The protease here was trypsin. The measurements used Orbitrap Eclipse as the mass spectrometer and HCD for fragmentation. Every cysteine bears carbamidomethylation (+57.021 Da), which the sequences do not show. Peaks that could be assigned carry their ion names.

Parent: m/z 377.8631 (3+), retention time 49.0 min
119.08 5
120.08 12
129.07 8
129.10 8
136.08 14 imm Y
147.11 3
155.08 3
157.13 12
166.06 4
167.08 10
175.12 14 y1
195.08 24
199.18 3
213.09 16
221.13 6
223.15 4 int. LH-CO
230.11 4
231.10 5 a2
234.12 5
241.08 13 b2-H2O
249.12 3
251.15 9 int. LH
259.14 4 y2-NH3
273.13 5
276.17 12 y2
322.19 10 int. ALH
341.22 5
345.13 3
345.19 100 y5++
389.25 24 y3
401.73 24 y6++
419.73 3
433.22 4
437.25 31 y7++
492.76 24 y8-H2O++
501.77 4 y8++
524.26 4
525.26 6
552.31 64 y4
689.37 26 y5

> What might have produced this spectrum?
EEALHYLTR 0.99

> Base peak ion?
The signal at m/z 345.19 corresponds to y5++, namely the last 5 residues (HYLTR), charge 2+.